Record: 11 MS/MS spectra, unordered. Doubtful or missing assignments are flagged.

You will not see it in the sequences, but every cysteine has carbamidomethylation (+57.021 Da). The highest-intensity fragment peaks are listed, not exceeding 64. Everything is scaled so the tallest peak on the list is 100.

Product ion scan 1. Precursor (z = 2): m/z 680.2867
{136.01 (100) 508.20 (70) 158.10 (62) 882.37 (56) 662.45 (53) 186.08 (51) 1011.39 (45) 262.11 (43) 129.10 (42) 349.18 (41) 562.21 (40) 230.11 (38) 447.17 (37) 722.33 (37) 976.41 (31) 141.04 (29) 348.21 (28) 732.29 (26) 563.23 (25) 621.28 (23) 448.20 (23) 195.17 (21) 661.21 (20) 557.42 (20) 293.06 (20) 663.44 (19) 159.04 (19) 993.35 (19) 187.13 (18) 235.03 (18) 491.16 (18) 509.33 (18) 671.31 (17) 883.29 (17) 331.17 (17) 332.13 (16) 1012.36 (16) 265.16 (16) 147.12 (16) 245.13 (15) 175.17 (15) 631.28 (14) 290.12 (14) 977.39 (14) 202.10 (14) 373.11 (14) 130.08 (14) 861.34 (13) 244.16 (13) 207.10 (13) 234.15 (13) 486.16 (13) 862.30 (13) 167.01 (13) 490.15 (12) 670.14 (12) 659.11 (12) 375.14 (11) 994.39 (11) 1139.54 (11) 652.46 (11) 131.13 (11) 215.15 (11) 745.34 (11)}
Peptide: NAYECTICNSK
Match probability: 0.99
Labelled peaks:
imm(Y): 136.01
y4: 508.20
a2: 158.10
y7: 882.37
b2: 186.08
y8: 1011.39
y1-H2O: 129.10
b3: 349.18
y6: 722.33
y3: 348.21
y5: 621.28
y8-H2O: 993.35
y4-NH3: 491.16
y4 13C: 509.33
precursor-H2O^2: 671.31
y7 13C: 883.29
b3-H2O or y3-NH3: 331.17
y1: 147.12
y2: 234.15
y4-H2O: 490.15

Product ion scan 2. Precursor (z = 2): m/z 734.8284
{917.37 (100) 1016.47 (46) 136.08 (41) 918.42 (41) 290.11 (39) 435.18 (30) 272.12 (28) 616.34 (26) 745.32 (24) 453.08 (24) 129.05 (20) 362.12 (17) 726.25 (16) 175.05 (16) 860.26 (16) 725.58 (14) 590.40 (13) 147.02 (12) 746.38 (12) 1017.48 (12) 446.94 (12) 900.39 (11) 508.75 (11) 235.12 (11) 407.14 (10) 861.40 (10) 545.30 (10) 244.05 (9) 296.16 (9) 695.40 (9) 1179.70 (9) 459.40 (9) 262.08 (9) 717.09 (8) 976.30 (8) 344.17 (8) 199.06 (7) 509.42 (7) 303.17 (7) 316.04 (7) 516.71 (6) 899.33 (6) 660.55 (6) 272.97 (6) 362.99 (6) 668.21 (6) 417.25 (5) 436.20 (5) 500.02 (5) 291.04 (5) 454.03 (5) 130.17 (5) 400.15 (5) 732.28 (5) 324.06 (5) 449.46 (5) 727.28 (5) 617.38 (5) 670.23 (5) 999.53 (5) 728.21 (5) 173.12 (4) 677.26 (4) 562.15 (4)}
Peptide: ECYVGDEAQNKR
Match probability: 0.99
From protein: Actin-2 (ACT2, Q4YU79) | Species: Plasmodium berghei
Labelled peaks:
y8: 917.37
y9: 1016.47
imm(Y): 136.08
y8 13C: 918.42
b2: 290.11
b3-H2O: 435.18
b2-H2O: 272.12
y5: 616.34
y6: 745.32
b3: 453.08
y1: 175.05
y7: 860.26
precursor-H2O^2: 725.58
y10^2: 590.40
y6 13C: 746.38
y9 13C: 1017.48
y8-NH3: 900.39
y9^2: 508.75
y7 13C: 861.40
y4: 545.30
y10: 1179.70
y8^2: 459.40
a2: 262.08
y2: 303.17
y8-H2O: 899.33
y3: 417.25
b3-H2O 13C: 436.20
b3 13C: 454.03
y3-NH3: 400.15
y5 13C: 617.38
y11^2: 670.23

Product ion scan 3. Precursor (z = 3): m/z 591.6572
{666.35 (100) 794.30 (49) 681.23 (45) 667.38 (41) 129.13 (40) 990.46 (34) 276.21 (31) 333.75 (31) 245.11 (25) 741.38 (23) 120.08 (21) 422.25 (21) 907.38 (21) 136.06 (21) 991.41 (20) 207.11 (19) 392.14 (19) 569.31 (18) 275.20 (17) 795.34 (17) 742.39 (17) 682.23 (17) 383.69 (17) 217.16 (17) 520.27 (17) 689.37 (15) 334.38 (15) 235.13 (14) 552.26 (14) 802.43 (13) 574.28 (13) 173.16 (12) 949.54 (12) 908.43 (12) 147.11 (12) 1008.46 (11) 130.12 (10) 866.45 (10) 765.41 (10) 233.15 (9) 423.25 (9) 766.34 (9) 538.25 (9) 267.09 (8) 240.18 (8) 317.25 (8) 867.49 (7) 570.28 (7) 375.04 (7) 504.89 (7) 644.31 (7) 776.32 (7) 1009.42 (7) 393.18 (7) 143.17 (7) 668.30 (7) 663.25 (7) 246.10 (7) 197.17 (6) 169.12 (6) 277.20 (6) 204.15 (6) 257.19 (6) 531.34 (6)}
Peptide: N(+0.98)GIEHEILTVPFFKK
Match probability: 0.99
Labelled peaks:
y5: 666.35
b7: 794.30
b6: 681.23
y5 13C: 667.38
y1-H2O: 129.13
b9-H2O: 990.46
y5^2: 333.75
imm(F): 120.08
y3: 422.25
b8: 907.38
b9-H2O 13C: 991.41
y4: 569.31
y2: 275.20
b7 13C: 795.34
b6 13C: 682.23
b5 or y4-NH3: 552.26
b2: 173.16
b8 13C: 908.43
y1: 147.11
b9: 1008.46
y7: 866.45
y6: 765.41
y4 13C: 570.28
b9^2: 504.89
b7-H2O: 776.32
b9 13C: 1009.42
b6-H2O: 663.25
y2-H2O: 257.19

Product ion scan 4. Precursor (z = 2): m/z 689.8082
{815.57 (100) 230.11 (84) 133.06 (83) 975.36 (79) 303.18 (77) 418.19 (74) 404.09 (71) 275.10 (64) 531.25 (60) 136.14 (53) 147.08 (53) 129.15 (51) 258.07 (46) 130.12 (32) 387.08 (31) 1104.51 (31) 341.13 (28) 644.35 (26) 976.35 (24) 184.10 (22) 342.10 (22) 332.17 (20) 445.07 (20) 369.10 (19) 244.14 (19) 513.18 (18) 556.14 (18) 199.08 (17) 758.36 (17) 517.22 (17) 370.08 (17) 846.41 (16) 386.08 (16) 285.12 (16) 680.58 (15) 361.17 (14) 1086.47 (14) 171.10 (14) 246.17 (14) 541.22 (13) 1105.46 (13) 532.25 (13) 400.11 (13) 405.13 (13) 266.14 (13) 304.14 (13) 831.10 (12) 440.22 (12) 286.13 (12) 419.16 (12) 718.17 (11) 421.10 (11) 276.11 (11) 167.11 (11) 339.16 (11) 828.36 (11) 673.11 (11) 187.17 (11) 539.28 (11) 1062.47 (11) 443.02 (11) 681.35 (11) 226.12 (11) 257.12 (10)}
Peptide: CNECGNIIN(+0.98)GVK
Match probability: 0.99
Labelled peaks:
y8: 815.57
a1: 133.06
y9: 975.36
y3: 303.18
y4: 418.19
b3: 404.09
b2: 275.10
y5: 531.25
y1: 147.08
y1-H2O: 129.15
b2-NH3: 258.07
b3-NH3: 387.08
y10: 1104.51
y6: 644.35
y9 13C: 976.35
y5-H2O: 513.18
y7: 758.36
b3-H2O: 386.08
y3-H2O: 285.12
y10-H2O: 1086.47
y2: 246.17
y10 13C: 1105.46
y5 13C: 532.25
y4-H2O: 400.11
b3 13C: 405.13
y4 13C: 419.16
b6-NH3: 718.17
b2-H2O: 257.12

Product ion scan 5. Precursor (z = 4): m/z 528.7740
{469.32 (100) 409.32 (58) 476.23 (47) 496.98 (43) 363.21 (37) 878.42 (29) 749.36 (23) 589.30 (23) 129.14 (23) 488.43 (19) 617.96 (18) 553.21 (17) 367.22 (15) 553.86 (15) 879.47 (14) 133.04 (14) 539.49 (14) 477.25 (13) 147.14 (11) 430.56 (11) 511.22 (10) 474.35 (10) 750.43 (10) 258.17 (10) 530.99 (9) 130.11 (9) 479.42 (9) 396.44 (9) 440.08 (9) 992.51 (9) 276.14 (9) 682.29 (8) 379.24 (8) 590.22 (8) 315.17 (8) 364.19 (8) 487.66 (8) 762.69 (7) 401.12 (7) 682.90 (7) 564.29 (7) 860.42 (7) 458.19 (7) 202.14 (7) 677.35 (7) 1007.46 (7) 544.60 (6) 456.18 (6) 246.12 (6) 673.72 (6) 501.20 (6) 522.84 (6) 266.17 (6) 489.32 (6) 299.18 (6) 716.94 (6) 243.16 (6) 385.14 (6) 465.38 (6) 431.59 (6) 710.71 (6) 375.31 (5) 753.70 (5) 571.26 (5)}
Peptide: KHLGQINSNLEECILSEK
Match probability: 0.99
Labelled peaks:
y4: 476.23
b9^2: 496.98
y3: 363.21
y7 or b8: 878.42
y6: 749.36
y5: 589.30
y1-H2O: 129.14
y10^2 or b11^2: 617.96
b10^2: 553.21
y4 13C: 477.25
y1: 147.14
y6 13C: 750.43
y2-H2O: 258.17
b7^2: 396.44
b9 or y17^2: 992.51
y2: 276.14
b12^2: 682.29
b3: 379.24
y5 13C: 590.22
y3 13C: 364.19
b5: 564.29
y4-H2O: 458.19
b6: 677.35
y8: 1007.46
b2: 266.17
y6^2: 375.31
y5-H2O: 571.26

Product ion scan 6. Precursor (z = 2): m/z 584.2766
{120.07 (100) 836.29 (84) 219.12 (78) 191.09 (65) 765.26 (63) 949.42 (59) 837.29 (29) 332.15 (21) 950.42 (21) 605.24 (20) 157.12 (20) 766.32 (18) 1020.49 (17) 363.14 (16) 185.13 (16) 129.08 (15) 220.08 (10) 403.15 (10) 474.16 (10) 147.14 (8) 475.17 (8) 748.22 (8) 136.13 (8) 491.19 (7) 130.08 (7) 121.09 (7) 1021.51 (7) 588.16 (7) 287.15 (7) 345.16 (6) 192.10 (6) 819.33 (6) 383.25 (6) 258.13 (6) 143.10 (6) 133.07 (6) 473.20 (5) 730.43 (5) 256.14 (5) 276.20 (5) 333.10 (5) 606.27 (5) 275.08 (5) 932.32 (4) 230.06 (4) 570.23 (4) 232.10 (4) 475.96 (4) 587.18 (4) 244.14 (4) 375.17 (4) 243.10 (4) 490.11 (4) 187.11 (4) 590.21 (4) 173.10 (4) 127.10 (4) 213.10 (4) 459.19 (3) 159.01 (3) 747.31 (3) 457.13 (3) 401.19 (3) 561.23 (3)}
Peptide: FALACNQSEK
Match probability: 0.99
Labelled peaks:
y7: 836.29
b2: 219.12
a2: 191.09
y6: 765.26
y8: 949.42
y7 13C: 837.29
b3: 332.15
y8 13C: 950.42
y5: 605.24
y6 13C: 766.32
y9: 1020.49
y3: 363.14
y1-H2O: 129.08
b4: 403.15
y4-NH3: 474.16
y1: 147.14
y6-NH3: 748.22
y4: 491.19
y5-NH3: 588.16
y3-H2O: 345.16
y7-NH3: 819.33
y6^2: 383.25
y2-H2O: 258.13
y4-H2O: 473.20
y2: 276.20
y5 13C: 606.27
y8-NH3: 932.32
y5-H2O: 587.18
a4: 375.17
y6-H2O: 747.31

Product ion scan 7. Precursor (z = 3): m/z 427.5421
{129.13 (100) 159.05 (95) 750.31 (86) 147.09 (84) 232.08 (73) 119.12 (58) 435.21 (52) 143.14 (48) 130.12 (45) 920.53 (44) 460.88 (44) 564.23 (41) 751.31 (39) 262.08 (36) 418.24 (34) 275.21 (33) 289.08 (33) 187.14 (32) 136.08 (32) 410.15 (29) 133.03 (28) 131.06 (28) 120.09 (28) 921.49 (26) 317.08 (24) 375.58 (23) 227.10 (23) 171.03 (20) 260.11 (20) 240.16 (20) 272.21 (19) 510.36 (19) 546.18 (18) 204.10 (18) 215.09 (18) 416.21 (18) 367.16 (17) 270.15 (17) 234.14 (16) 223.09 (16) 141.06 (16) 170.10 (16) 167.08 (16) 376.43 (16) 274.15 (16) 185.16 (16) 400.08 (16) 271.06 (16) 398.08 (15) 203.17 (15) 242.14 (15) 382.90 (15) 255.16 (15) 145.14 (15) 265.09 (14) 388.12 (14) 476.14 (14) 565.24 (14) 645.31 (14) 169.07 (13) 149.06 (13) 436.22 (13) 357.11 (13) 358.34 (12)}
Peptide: TCVGIWECKK
Match probability: 0.99
Labelled peaks:
y1-H2O: 129.13
imm(W): 159.05
y5: 750.31
y1: 147.09
y3: 435.21
y7: 920.53
y7^2: 460.88
y4: 564.23
y5 13C: 751.31
b2: 262.08
b4: 418.24
y2: 275.21
y7 13C: 921.49
y5^2: 375.58
y8^2: 510.36
a2: 234.14
y4 13C: 565.24
y3 13C: 436.22

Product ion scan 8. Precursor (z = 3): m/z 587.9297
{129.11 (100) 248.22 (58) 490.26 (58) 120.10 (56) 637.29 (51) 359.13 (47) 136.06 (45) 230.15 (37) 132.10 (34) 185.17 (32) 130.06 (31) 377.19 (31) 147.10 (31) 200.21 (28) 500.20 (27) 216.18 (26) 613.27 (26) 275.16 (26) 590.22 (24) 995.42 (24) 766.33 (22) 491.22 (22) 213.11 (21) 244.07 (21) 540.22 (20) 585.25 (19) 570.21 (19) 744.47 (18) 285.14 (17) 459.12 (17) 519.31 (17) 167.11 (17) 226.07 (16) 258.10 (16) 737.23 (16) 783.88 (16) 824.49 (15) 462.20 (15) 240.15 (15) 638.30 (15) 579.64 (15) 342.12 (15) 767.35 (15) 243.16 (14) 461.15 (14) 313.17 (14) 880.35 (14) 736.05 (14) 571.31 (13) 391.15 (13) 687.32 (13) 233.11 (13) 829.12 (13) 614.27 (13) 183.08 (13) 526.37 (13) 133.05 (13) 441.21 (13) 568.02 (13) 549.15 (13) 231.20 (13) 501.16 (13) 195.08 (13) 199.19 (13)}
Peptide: NCNSKYDNEFIETK
Match probability: 0.99
Labelled peaks:
y1-H2O: 129.11
y2: 248.22
y4: 490.26
imm(F): 120.10
y5: 637.29
imm(Y): 136.06
y2-H2O: 230.15
y3: 377.19
y1: 147.10
b2: 275.16
y8: 995.42
y6: 766.33
y4 13C: 491.22
y12^2: 744.47
b4-NH3: 459.12
y13^2: 824.49
y5 13C: 638.30
y7: 880.35
y11^2: 687.32

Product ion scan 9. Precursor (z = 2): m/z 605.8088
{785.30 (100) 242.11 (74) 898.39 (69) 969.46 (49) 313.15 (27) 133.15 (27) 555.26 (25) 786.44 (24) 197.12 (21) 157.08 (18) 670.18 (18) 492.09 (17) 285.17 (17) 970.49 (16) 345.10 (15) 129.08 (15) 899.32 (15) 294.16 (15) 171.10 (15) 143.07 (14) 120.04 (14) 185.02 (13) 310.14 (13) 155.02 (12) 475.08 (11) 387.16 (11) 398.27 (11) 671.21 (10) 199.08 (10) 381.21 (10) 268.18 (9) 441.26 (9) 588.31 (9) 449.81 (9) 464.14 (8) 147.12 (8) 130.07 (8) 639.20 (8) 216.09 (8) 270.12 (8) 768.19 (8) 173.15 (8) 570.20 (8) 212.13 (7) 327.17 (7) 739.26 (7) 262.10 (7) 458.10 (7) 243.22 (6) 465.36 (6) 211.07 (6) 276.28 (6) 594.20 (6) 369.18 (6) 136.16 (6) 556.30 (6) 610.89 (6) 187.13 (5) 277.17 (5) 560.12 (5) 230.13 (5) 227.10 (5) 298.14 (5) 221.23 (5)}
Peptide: AGLALN(+0.98)DNFFK
Match probability: 0.55
Other possibilities: AGLALNDN(+0.98)FFK (0.40)
Labelled peaks (best match):
y6: 785.30
b3: 242.11
y7: 898.39
y8: 969.46
b4: 313.15
y4: 555.26
y6 13C: 786.44
y5: 670.18
a4: 285.17
y8 13C: 970.49
b2: 129.08
y7 13C: 899.32
y2: 294.16
imm(F): 120.04
a5: 398.27
y3: 441.26
y7^2: 449.81
y1: 147.12
b7-NH3: 639.20
y6-NH3: 768.19
y10^2: 570.20
y4 13C: 556.30

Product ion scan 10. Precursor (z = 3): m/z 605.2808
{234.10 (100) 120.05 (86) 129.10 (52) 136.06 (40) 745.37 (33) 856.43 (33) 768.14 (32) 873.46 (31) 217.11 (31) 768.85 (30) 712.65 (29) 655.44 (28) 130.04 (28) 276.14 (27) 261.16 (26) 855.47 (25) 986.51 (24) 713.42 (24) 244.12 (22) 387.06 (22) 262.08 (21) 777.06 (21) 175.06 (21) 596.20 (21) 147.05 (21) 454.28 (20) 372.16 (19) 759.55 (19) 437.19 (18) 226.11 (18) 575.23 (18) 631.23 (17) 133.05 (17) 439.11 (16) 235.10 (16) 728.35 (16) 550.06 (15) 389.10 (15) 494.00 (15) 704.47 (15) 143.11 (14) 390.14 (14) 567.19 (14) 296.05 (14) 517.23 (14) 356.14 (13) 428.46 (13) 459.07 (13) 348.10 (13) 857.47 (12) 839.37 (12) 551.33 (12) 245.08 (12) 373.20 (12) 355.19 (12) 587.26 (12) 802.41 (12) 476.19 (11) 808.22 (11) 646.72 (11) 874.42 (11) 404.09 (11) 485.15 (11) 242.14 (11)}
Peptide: NFQDCYIQNNKQNK
Match probability: 0.99
Labelled peaks:
a2: 234.10
imm(F): 120.05
y1-H2O: 129.10
imm(Y): 136.06
y6: 745.37
y7-NH3: 856.43
y7: 873.46
y10^2: 655.44
y2: 261.16
y8: 986.51
b2-H2O or y2-NH3: 244.12
y12^2: 777.06
y1: 147.05
b3-H2O or y3-NH3: 372.16
y9^2: 575.23
y5: 631.23
y6-NH3: 728.35
y3: 389.10
y8^2: 494.00
y4: 517.23
y7-NH3 13C: 857.47
y7 13C: 874.42

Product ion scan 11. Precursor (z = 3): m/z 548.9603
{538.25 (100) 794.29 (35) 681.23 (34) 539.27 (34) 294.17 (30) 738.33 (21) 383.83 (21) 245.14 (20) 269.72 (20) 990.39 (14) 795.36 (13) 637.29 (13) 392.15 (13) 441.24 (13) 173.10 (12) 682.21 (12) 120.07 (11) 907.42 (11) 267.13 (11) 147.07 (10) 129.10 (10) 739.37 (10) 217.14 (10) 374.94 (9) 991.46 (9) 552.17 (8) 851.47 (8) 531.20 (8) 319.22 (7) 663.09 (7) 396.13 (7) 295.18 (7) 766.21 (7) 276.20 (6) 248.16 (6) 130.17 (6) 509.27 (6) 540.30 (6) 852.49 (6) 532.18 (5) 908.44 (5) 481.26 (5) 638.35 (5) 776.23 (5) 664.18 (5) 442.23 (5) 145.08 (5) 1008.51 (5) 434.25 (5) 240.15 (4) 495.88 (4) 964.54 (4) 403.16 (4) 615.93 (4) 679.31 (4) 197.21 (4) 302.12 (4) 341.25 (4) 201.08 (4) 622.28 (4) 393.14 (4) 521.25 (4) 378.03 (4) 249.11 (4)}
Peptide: N(+0.98)GIEHEILTVPFFK
Match probability: 0.99
Labelled peaks:
y4: 538.25
b7: 794.29
b6: 681.23
y4 13C: 539.27
y2: 294.17
y6: 738.33
y4^2: 269.72
b9-H2O: 990.39
b7 13C: 795.36
y5: 637.29
y3: 441.24
b2: 173.10
b6 13C: 682.21
imm(F): 120.07
b8: 907.42
y1: 147.07
y1-H2O: 129.10
y6 13C: 739.37
b9-H2O 13C: 991.46
b5: 552.17
y7: 851.47
y5^2: 319.22
y2-H2O: 276.20
y7 13C: 852.49
b8 13C: 908.44
y5 13C: 638.35
y3 13C: 442.23
a2: 145.08
b9: 1008.51
y8: 964.54
y10^2: 615.93
b6^2: 341.25
y4-NH3: 521.25

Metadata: The sample material stems from Plasmodium berghei anka. MS2 resolution: low (0.5 m/z tolerance).